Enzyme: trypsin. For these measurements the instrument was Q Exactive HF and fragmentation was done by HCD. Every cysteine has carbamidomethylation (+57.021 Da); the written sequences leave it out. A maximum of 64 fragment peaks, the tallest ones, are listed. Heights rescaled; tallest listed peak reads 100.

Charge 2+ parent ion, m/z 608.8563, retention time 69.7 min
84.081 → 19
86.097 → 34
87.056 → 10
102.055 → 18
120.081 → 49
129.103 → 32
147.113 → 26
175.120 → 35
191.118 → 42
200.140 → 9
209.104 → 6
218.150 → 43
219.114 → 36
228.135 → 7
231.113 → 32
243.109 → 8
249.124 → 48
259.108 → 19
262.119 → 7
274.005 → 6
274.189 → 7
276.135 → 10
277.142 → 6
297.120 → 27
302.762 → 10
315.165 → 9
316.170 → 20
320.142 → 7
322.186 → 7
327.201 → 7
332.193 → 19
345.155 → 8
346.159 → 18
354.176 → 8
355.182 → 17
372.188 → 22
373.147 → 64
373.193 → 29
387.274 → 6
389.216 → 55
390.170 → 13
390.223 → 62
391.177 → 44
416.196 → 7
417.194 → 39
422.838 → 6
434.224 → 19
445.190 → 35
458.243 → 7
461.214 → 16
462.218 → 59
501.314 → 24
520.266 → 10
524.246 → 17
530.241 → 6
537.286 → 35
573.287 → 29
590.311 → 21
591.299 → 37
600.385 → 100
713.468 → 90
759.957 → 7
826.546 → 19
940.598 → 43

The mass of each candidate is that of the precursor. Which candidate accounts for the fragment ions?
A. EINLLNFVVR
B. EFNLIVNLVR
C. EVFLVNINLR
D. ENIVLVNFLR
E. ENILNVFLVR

B, that is, EFNLIVNLVR. Tally of matched b and y ions: 2 for A, 8 for B, 1 for C, 1 for D and 3 for E.

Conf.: 0.99
Assigned peaks:
m/z 86.097: Imm-L/I
m/z 87.056: Imm-N
m/z 102.055: a1
m/z 120.081: Imm-F
m/z 175.120: y1
m/z 249.124: a2
m/z 259.108: b2-H2O
m/z 274.189: y2
m/z 327.201: internal IVN
m/z 373.147: b3-H2O
m/z 387.274: y3
m/z 501.314: y4
m/z 600.385: y5
m/z 713.468: y6
m/z 826.546: y7
m/z 940.598: y8